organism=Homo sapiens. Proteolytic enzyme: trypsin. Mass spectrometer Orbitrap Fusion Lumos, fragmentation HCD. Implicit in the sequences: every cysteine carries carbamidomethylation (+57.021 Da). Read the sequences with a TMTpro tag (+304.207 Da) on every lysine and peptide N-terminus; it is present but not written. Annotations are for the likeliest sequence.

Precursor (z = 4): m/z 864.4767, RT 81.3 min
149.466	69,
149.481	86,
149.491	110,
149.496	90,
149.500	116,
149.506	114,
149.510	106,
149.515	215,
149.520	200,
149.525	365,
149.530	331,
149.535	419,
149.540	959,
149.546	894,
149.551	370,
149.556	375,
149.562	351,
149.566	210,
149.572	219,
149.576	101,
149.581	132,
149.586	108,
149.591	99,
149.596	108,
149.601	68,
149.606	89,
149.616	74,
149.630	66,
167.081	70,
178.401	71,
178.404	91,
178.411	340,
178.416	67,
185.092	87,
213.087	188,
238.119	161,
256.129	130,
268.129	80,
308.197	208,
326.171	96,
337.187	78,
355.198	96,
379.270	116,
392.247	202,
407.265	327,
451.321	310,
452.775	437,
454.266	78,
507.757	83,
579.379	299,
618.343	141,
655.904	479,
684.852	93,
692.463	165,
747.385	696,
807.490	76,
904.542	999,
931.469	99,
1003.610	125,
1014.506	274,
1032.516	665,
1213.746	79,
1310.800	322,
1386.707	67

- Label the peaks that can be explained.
  451.321 [y1+ +K], 579.379 [y2+ +Q], 692.463 [y3+ +I], 807.490 [y4+ +D], 904.542 [y5+ +P], 452.775 [y5++], 1003.610 [y6+ +V], 1213.746 [y8+ +PI], 1310.800 [y9+ +P], 655.904 [y9++], 392.247 [b1+ +S], 618.343 [b3+ +PE], 747.385 [b4+ +E], 931.469 [b6+ +PS], 1032.516 [b7+ +T], 1386.707 [b11+], 1014.506 [b7-H2O+], 238.119 [int. TPG-H2O], 256.129 [int. TPG], 308.197 [int. PPI], 326.171 [int. PDI], 355.198 [int. PGTV], 407.265 [int. PPIV], 454.266 [int. PGTVV]

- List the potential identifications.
  SPEEPSTPGTVVSSPSISTPPIVPDIQK, confident, 99%

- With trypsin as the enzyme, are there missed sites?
  It has none.

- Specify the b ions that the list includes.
  b1, b3, b4, b6, b7 and b11.

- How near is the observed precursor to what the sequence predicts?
  The computed m/z is 864.4758; the error is therefore +1.1 ppm.